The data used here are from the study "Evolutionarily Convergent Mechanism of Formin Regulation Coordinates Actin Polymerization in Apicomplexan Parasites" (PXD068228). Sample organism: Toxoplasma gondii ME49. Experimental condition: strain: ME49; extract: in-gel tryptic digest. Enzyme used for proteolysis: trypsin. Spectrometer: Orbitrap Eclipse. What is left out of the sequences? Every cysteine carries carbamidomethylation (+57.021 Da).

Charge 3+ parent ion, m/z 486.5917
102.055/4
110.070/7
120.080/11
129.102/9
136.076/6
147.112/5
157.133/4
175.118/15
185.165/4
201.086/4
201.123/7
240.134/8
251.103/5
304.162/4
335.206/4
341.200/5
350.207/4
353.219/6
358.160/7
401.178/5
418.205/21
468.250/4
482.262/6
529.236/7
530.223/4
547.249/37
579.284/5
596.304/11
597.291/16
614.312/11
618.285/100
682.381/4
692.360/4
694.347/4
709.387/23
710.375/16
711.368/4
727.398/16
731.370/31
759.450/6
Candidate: QKLEDILAENER [0.99]
PTMs: none
Precursor mass error: +0.8 ppm
Explained intensity: 80%
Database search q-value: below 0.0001
Protein: Uncharacterized protein (TGME49_271178, A0A125YHH2)
Precursor neutral mass: 1456.753 Da
Matched peaks: y5 (618.29), y4 (547.25), y6 (731.37), b6-H2O (709.39), y3 (418.21), b6 (727.40), b6-NH3 (710.38), b5-NH3 (597.29), y1 (175.12), b5 (614.31), b5-H2O (596.30), b2-H2O++ (120.08), b2-NH3 (240.13), LED internal (358.16), y4-H2O (529.24), b3-NH3 (353.22), b4-NH3 (482.26), y3-NH3 (401.18), AE internal (201.09), y4-NH3 (530.22), y2 (304.16), imm E (102.06)